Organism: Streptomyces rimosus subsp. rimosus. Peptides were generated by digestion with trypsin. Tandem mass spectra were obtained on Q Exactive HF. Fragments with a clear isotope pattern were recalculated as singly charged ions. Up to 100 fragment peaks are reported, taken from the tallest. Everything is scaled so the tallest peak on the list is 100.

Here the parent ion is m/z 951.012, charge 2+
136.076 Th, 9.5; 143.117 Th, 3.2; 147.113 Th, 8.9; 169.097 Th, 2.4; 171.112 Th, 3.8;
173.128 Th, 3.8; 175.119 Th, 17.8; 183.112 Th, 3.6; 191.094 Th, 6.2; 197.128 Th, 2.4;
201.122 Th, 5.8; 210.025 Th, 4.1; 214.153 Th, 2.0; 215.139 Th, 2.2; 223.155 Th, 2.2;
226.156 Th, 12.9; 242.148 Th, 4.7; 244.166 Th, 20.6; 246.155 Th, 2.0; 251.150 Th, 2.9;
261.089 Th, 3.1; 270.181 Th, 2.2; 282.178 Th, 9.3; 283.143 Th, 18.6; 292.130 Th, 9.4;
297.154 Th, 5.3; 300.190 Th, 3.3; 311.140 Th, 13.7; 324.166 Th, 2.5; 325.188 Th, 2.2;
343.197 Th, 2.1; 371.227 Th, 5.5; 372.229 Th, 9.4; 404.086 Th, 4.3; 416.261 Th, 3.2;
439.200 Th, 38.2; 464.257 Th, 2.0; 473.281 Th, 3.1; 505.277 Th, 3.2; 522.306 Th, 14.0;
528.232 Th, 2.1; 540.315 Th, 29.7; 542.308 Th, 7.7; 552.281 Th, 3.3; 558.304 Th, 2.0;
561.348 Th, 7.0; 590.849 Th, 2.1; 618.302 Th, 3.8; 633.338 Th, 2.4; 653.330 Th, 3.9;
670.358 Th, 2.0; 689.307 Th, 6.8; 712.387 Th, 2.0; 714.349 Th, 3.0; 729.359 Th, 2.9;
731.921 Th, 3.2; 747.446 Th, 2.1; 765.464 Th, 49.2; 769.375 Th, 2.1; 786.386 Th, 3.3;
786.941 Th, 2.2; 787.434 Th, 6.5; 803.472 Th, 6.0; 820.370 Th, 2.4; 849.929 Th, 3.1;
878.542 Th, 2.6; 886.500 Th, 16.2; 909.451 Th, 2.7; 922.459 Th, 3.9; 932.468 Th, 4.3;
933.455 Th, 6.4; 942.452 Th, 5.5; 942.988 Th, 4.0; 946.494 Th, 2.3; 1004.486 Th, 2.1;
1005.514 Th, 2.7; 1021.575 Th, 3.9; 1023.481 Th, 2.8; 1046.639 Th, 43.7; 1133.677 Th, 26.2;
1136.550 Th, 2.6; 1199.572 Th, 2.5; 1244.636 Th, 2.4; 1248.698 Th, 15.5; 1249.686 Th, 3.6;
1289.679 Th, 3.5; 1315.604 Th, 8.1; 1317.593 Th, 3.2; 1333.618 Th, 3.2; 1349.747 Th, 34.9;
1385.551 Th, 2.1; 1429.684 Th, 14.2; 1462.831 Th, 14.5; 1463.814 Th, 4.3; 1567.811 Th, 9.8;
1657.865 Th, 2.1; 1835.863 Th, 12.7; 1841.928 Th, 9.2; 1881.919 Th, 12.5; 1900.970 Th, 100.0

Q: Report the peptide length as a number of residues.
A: A total of 17 residues.

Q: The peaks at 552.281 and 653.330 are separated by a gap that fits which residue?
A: The gap equals 101.049 and corresponds to threonine (T), which has a residue mass of 101.048.

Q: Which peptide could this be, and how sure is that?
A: FYQLTDSPALPKPAQPK (secure, 99%)

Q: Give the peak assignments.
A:
- y1, 147.11
- y2, 244.17
- y3, 372.23
- y5, 540.32
- y7, 765.46
- y8, 878.54
- y10, 1046.64
- y11, 1133.68
- y12, 1248.70
- y13, 1349.75
- y14, 1462.83
- y14^2, 731.92
- b2, 311.14
- b3, 439.20
- b4, 552.28
- b5, 653.33
- b9, 1023.48
- b15, 1657.87
- y2-H2O, 226.16
- y15-H2O^2, 786.94
- y15-NH3^2, 787.43
- a2, 283.14
- int PA, 169.10
- int LT-H2O, 197.13
- int LT, 215.14
- int QL, 242.15
- int YQ, 292.13
- int QLT-H2O, 325.19
- int QLT, 343.20
- int PKPAQ, 522.31
- imm(Y), 136.08